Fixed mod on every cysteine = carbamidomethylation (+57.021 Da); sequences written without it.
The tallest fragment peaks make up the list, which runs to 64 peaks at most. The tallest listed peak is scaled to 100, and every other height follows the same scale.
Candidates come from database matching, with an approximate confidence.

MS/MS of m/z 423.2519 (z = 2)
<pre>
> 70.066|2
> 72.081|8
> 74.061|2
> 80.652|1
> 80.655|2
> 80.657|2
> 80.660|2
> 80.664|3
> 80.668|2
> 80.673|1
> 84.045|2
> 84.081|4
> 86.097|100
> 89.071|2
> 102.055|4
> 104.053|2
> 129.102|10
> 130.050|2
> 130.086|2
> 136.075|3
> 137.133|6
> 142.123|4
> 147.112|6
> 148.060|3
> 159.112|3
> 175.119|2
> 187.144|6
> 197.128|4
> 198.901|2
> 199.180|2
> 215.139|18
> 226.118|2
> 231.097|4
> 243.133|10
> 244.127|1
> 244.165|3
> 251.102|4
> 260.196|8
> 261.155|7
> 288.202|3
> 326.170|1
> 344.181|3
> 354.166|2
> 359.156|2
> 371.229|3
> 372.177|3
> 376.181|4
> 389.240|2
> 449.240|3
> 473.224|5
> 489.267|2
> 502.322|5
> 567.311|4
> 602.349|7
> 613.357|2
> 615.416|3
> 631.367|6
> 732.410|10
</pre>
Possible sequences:
  ITELELK, probability 50%
  LTEIEIK, probability 50%
Leucine and isoleucine cannot be told apart here.
Identified fragments, taking the likeliest candidate:
- 147.112: y1+
- 260.196: y2+
- 389.240: y3+
- 502.322: y4+
- 631.367: y5+
- 732.410: y6+
- 215.139: b2+
- 344.181: b3+
- 129.102: y1-H2O+
- 130.086: y1-NH3+
- 371.229: y3-H2O+
- 613.357: y5-H2O+
- 197.128: b2-H2O+
- 326.170: b3-H2O+
- 187.144: a2+
- 231.097: int. TE
- 243.133: int. EL
- 354.166: int. ELE-H2O
- 372.177: int. ELE
- 473.224: int. TELE
- 74.061: immonium T
- 84.045: immonium E-H2O
- 84.081: immonium K-NH3
- 86.097: immonium L/I
- 102.055: immonium E

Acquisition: The sample material stems from Schistosoma mansoni. Sample details: material: esophageal fragment of adult worm; time: adult, 45 days after mouse infection. The protein sample was treated with trypsin for digestion. Spectra were acquired on Q Exactive HF.